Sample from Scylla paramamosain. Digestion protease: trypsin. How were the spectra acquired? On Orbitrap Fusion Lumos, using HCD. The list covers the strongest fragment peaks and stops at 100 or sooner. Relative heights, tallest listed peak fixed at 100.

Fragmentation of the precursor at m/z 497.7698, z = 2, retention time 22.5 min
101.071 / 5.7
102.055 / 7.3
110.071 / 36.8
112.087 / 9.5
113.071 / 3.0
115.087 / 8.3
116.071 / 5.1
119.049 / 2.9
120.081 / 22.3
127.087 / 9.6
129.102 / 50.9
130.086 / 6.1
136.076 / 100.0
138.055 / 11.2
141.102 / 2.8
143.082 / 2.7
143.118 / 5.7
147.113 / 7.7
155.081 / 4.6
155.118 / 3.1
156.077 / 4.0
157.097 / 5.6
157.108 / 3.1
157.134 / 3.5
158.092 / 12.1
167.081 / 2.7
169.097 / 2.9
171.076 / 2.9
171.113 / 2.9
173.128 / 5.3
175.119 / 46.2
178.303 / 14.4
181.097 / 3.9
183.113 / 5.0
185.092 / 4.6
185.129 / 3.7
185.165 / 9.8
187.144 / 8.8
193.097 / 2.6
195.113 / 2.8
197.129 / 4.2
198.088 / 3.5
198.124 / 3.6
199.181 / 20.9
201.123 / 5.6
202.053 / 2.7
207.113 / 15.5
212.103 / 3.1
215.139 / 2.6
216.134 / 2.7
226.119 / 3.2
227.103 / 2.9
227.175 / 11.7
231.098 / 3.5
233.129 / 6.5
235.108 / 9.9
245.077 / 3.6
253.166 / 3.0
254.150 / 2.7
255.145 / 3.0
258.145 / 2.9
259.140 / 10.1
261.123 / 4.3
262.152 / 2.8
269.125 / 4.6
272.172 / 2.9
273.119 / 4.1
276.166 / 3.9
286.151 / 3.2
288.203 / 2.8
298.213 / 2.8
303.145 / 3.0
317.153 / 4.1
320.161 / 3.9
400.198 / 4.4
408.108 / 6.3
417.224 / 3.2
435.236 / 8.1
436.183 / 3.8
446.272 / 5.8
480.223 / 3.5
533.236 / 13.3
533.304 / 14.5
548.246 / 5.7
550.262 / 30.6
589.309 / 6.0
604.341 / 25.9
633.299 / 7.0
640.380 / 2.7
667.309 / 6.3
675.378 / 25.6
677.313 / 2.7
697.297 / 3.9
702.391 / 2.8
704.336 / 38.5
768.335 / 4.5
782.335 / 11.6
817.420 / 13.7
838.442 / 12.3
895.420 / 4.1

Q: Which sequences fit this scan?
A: GVYAASGLTR [very high]

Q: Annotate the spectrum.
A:
- 112.087: immonium R-NH3
- 129.102: a2
- 136.076: immonium Y
- 157.097: b2
- 157.108: y1-H2O
- 158.092: y1-NH3
- 175.119: y1
- 258.145: SGL internal
- 259.140: y2-NH3
- 276.166: y2
- 320.161: b3
- 446.272: y4
- 533.304: y5
- 604.341: y6
- 675.378: y7
- 838.442: y8

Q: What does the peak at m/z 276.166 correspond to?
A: m/z 276.166: y2, the last 2 residues (TR), charge 1+.

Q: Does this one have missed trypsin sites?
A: No.